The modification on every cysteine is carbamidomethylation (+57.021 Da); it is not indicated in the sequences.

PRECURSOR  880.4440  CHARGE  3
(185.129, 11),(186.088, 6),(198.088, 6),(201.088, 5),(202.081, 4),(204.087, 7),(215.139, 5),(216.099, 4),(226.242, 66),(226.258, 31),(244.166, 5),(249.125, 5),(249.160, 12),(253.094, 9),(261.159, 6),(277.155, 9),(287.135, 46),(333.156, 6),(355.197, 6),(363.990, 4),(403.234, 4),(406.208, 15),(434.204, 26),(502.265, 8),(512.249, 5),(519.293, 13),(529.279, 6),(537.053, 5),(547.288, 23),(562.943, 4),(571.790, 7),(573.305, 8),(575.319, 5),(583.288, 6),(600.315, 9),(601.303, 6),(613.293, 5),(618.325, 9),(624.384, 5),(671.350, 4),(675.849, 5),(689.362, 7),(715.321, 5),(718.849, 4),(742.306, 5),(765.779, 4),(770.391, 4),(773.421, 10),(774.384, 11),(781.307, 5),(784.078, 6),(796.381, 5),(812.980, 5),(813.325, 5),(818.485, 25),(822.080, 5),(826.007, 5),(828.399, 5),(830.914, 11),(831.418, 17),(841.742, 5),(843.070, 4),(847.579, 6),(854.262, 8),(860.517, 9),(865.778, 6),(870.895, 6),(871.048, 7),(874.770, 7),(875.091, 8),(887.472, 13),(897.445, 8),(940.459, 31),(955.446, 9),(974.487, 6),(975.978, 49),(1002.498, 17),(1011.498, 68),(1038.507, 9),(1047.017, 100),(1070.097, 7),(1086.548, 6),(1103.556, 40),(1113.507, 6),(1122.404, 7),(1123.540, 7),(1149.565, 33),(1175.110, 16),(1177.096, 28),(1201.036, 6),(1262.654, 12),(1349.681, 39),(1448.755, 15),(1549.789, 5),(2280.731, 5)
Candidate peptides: {"TGQFLAAASENTVSIFDIENNNKR": 0.99}
Modifications: none
Chemical formula: C113H179N33O40
Calculated mass: 2638.2987 Da
Precursor mass error: +4.3 ppm
Cleavages seen: 14 of 23
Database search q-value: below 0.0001
Order not fixed by the main ion series: T1-Q3, S9-N11, E19-R24
Assigned peaks: y6 = 774.384 | y7 = 887.472 | y8 = 1002.498 | y9 = 1149.565 | y10 = 1262.654 | y11 = 1349.681 | y12 = 1448.755 | y13 = 1549.789 | y16^2 = 940.459 | y17^2 = 975.978 | y18^2 = 1011.498 | y19^2 = 1047.017 | y20^2 = 1103.556 | y21^2 = 1177.096 | b3 = 287.135 | b4 = 434.204 | b5 = 547.288 | b6 = 618.325 | b7 = 689.362 | y19-17^2 = 1038.507 | b5-18 = 529.279 | b6-18 = 600.315 | b6-17 = 601.303 | b7-18 = 671.350 | a4 = 406.208 | a5 = 519.293 | p-17^3 = 874.770 | internal LA = 185.129 | internal GQ = 186.088 | internal NT-18 = 198.088 | internal NT = 216.099 | internal FL = 261.159 | internal GQF = 333.156 | internal FLAA = 403.234

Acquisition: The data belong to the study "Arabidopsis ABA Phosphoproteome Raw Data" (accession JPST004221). The sample was sourced from Arabidopsis thaliana. Experimental condition: strain: Col-0; genotype: wild type; material: root; treatment: abscisic acid (ABA); dose: 50 µM; time: 0 min; extract: phosphopeptide enrichment (HAMMOC). Proteolysis: trypsin. Instrument and fragmentation method: Q Exactive, HCD.